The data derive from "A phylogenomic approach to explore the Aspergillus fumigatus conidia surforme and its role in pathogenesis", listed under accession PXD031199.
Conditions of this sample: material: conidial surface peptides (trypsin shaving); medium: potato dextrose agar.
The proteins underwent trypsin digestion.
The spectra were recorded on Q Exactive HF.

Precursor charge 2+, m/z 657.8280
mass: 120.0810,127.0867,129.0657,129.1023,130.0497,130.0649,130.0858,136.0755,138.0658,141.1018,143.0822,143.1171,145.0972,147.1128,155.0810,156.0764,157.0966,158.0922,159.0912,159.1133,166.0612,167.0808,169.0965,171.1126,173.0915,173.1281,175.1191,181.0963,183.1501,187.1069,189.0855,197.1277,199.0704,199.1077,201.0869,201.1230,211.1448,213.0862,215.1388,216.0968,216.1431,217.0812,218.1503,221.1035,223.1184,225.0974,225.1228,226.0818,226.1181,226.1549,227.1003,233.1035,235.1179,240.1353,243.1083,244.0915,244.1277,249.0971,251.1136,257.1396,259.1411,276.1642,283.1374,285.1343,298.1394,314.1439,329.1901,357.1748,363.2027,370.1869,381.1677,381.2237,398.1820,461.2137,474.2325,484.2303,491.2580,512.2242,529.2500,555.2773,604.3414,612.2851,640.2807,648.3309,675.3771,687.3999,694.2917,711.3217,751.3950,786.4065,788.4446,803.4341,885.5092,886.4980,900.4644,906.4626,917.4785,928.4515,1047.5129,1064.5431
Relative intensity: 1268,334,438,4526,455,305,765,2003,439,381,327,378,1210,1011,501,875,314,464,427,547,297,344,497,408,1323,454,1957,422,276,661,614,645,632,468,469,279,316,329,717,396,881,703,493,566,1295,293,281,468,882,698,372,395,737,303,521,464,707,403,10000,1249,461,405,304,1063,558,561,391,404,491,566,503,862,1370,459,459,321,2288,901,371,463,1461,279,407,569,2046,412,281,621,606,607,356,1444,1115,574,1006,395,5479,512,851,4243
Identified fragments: {"120.0810": "imm(F)", "129.0657": "internal-GA", "143.1171": "internal-IG-CO", "158.0922": "y1-NH3", "171.1126": "internal-IG", "175.1191": "y1", "189.0855": "internal-ST", "216.0968": "internal-GAS", "223.1184": "a2", "233.1035": "b2-H2O", "243.1083": "internal-NQ", "251.1136": "b2", "257.1396": "internal-HF-CO", "259.1411": "y2-NH3", "276.1642": "y2", "285.1343": "internal-HF", "314.1439": "internal-NQA", "329.1901": "y7-H2O++", "363.2027": "y3", "370.1869": "a3", "398.1820": "b3", "461.2137": "internal-FNQA", "474.2325": "y5-NH3", "484.2303": "a4", "491.2580": "y5", "512.2242": "b4", "604.3414": "y6", "612.2851": "a5", "640.2807": "b5", "675.3771": "y7", "694.2917": "b6-NH3", "711.3217": "b6", "786.4065": "y8-NH3", "803.4341": "y8", "900.4644": "y9-NH3", "917.4785": "y9", "1047.5129": "y10-NH3", "1064.5431": "y10"}
Peptide call: [Acetyl]-AHFNQAIGASTR [firm, 99%]
Modifications: acetylation on the N-terminus
Intensity explained: 55%
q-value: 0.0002
From protein: Uncharacterized trans-sulfuration enzyme YHR112C (ALT_2847, A0AAN5YS32)
Location: 2-13